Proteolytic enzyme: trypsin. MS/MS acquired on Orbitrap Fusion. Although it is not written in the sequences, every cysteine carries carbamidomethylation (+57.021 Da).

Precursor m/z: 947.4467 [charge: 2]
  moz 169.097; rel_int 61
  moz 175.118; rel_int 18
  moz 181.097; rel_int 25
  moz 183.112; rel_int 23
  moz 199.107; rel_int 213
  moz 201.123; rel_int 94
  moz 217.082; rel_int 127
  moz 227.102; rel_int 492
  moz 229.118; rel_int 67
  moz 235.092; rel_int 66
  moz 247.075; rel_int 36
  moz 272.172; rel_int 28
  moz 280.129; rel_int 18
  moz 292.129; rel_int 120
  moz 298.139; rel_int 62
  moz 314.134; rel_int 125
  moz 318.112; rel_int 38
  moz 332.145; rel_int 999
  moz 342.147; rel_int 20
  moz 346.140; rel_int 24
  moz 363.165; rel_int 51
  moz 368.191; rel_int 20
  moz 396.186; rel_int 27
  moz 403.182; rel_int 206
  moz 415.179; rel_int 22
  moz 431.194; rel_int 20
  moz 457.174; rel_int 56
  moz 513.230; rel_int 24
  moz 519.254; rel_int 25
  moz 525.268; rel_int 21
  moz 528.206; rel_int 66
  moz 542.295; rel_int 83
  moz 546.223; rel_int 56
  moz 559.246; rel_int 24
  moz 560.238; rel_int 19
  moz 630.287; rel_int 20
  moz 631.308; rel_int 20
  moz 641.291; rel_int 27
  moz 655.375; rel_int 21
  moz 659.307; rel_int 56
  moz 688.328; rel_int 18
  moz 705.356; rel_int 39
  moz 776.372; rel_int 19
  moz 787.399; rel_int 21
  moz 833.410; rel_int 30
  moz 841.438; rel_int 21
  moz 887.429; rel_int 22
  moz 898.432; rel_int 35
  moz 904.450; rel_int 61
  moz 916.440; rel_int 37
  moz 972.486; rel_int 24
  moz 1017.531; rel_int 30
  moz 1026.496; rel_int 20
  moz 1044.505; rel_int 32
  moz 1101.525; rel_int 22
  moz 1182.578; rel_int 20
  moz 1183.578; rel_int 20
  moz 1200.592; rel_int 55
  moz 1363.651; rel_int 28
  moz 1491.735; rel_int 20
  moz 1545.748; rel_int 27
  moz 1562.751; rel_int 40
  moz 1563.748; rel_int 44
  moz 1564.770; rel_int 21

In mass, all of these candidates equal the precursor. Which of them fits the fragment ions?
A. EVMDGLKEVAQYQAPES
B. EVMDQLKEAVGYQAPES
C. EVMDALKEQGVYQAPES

Option: C; peptide: EVMDALKEQGVYQAPES. Ion types: b and y; matched: 8 for A, 9 for B and 13 for C.

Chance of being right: 99%
Fragment assignments: 169.097 internal AP, 199.107 internal PE-CO, 201.123 a2, 217.082 y2-H2O, 227.102 internal PE, 229.118 b2, 235.092 y2, 247.075 internal MD, 280.129 internal APE-H2O, 292.129 internal YQ, 298.139 internal APE, 314.134 y3-H2O, 318.112 internal MDA, 332.145 y3, 342.147 b3-H2O, 346.140 internal VMD, 363.165 internal YQA, 403.182 y4, 431.194 internal MDAL, 457.174 b4-H2O, 513.230 y5-H2O, 546.223 b5, 631.308 a6, 641.291 b6-H2O, 659.307 b6, 787.399 b7, 898.432 b8-H2O, 916.440 b8, 1026.496 b9-H2O, 1044.505 b9, 1101.525 b10, 1182.578 b11-H2O, 1183.578 b11-H2O iso1, 1200.592 b11, 1363.651 b12, 1562.751 b14, 1563.748 b14 iso1